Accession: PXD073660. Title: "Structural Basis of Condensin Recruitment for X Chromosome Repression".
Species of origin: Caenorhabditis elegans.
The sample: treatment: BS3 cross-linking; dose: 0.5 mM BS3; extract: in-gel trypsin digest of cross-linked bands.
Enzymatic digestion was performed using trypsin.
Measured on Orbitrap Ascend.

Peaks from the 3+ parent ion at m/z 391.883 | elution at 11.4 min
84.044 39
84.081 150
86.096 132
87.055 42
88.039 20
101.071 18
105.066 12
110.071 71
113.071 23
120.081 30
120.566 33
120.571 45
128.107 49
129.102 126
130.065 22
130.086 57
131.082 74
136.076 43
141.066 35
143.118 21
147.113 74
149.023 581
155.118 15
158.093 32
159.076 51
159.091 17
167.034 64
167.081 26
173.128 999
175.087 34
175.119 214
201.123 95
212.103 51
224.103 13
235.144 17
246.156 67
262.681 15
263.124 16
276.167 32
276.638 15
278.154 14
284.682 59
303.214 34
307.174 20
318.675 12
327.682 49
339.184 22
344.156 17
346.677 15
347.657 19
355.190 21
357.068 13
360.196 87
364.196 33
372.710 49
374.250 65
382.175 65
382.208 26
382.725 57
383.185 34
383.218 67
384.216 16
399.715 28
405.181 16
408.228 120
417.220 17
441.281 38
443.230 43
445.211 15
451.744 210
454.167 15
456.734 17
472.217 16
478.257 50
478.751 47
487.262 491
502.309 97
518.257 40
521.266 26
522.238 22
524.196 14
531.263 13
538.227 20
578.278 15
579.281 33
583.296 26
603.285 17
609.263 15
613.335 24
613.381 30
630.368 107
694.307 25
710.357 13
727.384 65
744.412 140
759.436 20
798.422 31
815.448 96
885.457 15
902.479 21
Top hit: SIASANQQAKR
Match probability: 0.99
Modified residues: none; Calculated monoisotopic mass: 1172.6262 Da; Explained intensity: 58%; Cleavages seen: 9 of 10; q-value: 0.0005; Protein's organism: Caenorhabditis elegans; Measured neutral mass: 1172.627 Da; Residues the ladder does not order: S1-I2
Peak assignments: 175.119 is y1, 303.214 is y2, 374.250 is y3, 502.309 is y4, 630.368 is y5, 744.412 is y6, 372.710 is y6++, 815.448 is y7, 408.228 is y7++, 902.479 is y8, 451.744 is y8++, 487.262 is y9++, 201.123 is b2, 158.093 is y1-NH3, 307.174 is y5-NH3++, 727.384 is y6-NH3, 364.196 is y6-NH3++, 798.422 is y7-NH3, 399.715 is y7-NH3++, 885.457 is y8-NH3, 443.230 is y8-NH3++, 478.257 is y9-H2O++, 478.751 is y9-NH3++, 173.128 is a2, 131.082 is internal-AS-CO, 141.066 is internal-AS-H2O, 159.076 is internal-AS, 344.156 is internal-ASAN, 84.044 is Imm-Q-NH3, 84.081 is Imm-K-NH3, 86.096 is Imm-L/I, 87.055 is Imm-N, 101.071 is Imm-Q